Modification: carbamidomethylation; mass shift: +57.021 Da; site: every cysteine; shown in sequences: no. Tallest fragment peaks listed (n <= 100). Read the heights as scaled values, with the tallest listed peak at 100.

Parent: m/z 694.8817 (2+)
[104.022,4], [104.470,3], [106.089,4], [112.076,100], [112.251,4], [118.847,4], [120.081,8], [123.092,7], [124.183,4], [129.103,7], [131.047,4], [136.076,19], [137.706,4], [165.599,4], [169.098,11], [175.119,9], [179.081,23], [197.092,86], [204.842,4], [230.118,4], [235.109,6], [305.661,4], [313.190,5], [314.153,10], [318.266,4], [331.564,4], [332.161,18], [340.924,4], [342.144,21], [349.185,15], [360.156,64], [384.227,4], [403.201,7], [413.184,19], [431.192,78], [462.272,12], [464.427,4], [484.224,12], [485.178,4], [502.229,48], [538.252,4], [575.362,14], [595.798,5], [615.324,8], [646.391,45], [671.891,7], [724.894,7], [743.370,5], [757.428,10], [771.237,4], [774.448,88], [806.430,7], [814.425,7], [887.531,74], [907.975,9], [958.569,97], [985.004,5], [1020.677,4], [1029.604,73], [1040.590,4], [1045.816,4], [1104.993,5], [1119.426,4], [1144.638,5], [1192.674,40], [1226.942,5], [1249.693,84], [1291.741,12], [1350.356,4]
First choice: [Acetyl]-PGYAAIQALLSSR
Confidence: high
Modified residues: acetylation on the N-terminus | Monoisotopic mass: 1387.7460 Da | Precursor mass error: +2.1 ppm | Explained intensity: 85% | Cleavages seen: 11 of 12 | Species: Homo sapiens | Neutral mass: 1387.749 Da | Residues whose order the peaks leave open: none
Interpreted peaks:
m/z 112.08: a1
m/z 136.08: immonium Y
m/z 169.10: a2
m/z 175.12: y1
m/z 179.08: b2-H2O
m/z 197.09: b2
m/z 235.11: internal YA
m/z 313.19: internal AIQ
m/z 332.16: a3
m/z 342.14: b3-H2O
m/z 349.19: y3
m/z 360.16: b3
m/z 384.23: internal AAIQ
m/z 403.20: a4
m/z 413.18: b4-H2O
m/z 431.19: b4
m/z 462.27: y4
m/z 484.22: b5-H2O
m/z 502.23: b5
m/z 575.36: y5
m/z 615.32: b6
m/z 646.39: y6
m/z 743.37: b7
m/z 757.43: y7-NH3
m/z 774.45: y7
m/z 814.43: b8
m/z 887.53: y8
m/z 958.57: y9
m/z 1029.60: y10
m/z 1040.59: b10
m/z 1192.67: y11
m/z 1249.69: y12

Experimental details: Sample species: Homo sapiens. Proteolysis: trypsin. Fragment ions were generated by HCD.